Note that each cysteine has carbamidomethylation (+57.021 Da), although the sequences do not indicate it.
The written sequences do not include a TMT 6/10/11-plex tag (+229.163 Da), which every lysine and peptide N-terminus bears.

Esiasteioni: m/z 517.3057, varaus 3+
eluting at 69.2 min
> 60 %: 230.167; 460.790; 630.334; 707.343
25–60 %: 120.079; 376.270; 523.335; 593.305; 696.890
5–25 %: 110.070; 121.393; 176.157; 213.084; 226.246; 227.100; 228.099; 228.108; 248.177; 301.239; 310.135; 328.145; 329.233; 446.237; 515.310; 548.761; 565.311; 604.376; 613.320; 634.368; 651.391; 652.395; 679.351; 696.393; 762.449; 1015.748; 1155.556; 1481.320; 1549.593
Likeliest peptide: VWDLRQFK
Certainty: 99%
Precursor mass error: -14.8 ppm | Bonds covered: 6 of 7 | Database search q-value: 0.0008 | Protein match: Glutamate-rich WD repeat-containing protein 1 (Grwd1, Q810D6) | Location: 334-341
What each peak is: y5^2 = 460.790; b3 = 630.334; cleaved tag = 230.167; F immonium = 120.079; y1 = 376.270; y2 = 523.335; b1 = 329.233; b2 = 515.310; a1 = 301.239; y3-17 = 634.368; y3 = 651.391

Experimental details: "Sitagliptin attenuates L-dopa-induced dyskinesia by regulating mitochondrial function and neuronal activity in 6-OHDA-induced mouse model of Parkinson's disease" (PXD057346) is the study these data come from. Organism of origin: Mus musculus. Enzyme: trypsin. Spectra were recorded on Orbitrap Exploris 240 using HCD fragmentation.